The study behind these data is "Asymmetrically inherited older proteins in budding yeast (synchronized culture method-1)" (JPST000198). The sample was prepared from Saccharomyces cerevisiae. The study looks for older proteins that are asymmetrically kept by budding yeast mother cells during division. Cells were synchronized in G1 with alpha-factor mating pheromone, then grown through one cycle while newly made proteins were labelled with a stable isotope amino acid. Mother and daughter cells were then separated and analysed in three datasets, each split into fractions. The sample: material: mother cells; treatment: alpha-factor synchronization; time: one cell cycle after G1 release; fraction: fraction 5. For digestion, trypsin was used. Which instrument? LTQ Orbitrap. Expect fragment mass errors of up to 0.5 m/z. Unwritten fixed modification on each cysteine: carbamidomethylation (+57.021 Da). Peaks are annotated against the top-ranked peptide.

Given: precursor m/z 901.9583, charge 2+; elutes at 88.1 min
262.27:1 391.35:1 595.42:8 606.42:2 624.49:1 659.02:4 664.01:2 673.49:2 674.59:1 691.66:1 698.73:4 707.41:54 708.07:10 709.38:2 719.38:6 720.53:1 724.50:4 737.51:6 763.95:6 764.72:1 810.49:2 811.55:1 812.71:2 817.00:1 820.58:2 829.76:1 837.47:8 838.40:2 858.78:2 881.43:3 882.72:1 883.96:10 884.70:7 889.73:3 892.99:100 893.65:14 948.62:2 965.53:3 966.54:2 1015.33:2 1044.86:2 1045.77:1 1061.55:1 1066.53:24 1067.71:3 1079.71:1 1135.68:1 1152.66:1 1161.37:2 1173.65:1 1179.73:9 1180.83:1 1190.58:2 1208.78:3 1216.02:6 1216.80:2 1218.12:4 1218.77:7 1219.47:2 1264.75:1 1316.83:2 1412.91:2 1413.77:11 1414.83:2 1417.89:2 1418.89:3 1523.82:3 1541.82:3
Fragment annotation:
262.27,y(2)
595.42,y(5)
659.02,y(11)(2+)
707.41,y(12)(2+) or y(6)-NH3
709.38,a(6)
719.38,b(6)-H2O
720.53,b(6)-H2O iso1
724.50,y(6)
737.51,b(6)
763.95,y(13)(2+)
837.47,y(7)
892.99,parent-H2O(2+)
965.53,y(8)
1066.53,y(9)
1067.71,y(9) iso1
1079.71,b(9)
1179.73,y(10)
1180.83,y(10) iso1
1208.78,b(10)
1316.83,y(11)
1413.77,y(12)
1414.83,y(12) iso1
1523.82,b(13)-H2O
1541.82,b(13)
Assignment: EFLPHITQLEGFESR
Estimated probability: 99%
Other contenders: n/a
Modifications: none
Chemical formula: C82H123N21O25
Monoisotopic mass: 1801.8999 Da
Precursor error: +1.2 ppm
Backbone bonds with an ion: 10 of 14
Source protein: DNA-directed RNA polymerase II subunit RPB2 (RPB2, P08518)
Residues: 359-373